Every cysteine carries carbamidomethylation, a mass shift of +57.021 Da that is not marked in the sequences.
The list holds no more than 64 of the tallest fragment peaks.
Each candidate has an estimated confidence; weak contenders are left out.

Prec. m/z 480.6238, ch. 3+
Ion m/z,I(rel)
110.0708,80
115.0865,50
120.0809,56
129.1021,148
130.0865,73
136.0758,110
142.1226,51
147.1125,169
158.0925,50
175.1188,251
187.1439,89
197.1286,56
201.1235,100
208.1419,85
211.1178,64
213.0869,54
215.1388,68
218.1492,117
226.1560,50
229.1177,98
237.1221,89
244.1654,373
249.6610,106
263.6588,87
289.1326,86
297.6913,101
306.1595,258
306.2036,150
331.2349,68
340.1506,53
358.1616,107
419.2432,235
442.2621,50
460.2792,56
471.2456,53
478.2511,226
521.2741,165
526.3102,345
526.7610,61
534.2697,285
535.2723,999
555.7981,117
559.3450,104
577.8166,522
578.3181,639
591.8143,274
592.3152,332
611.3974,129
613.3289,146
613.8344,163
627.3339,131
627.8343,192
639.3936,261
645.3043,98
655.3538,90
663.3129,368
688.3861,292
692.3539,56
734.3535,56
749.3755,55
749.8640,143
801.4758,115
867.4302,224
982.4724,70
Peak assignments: 129.10 (y1-H2O); 130.09 (y1-NH3); 147.11 (y1); 201.12 (y2-NH3); 218.15 (y2); 263.66 (b4^2); 331.23 (y3); 442.26 (y4-H2O); 460.28 (y4); 526.31 (b4); 559.35 (y5); 611.40 (a5); 639.39 (b5); 688.39 (y6); 801.48 (y7)
Top hit: LRQQLIEVEIAK
Confidence in the match: near certain, 99%
Also possible: none in contention
Chemical formula: C64H114N18O19
Intensity explained: 20%
Bond coverage: 8 of 11
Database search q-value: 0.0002
Order taken from the database: L1-Q4

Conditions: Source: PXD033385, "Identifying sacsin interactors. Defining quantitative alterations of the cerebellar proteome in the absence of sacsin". The study's record names Homo sapiens and Mus musculus. Experimental condition: strain: C57BL/6; material: cerebellum; genotype: wild type; extract: whole tissue lysate (8 M urea); method: Orbitrap Exploris 480. Enzymatic digestion was performed using trypsin. The peptide ions were fragmented by HCD.